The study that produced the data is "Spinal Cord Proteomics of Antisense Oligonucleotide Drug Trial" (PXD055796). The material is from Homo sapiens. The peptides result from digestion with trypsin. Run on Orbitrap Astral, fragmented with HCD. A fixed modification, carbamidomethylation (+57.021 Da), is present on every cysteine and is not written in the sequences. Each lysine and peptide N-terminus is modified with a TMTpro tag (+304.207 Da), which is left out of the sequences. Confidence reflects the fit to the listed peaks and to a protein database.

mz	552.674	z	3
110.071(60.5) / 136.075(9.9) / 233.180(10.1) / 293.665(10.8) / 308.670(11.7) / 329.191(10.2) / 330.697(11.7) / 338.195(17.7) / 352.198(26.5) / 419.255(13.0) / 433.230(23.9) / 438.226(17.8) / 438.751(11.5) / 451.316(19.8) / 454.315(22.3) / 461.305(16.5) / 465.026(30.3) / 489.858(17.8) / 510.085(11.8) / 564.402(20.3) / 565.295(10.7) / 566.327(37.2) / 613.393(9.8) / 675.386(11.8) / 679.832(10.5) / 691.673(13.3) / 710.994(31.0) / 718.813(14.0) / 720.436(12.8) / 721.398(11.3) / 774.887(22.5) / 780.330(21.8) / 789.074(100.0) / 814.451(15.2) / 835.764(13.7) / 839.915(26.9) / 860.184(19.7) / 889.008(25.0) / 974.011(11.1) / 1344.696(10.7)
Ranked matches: {"NFHYLLIK": 0.98}
Calculated mass: 1655.0056 Da; Species: Homo sapiens; Precursor neutral mass: 1655.000 Da; Residues the ladder does not order: Y4-L6
Matched peaks:
m/z 110.07: imm H
m/z 136.08: imm Y
m/z 352.20: b3++
m/z 419.26: b1
m/z 451.32: y1
m/z 564.40: y2
m/z 566.33: b2
m/z 675.39: a3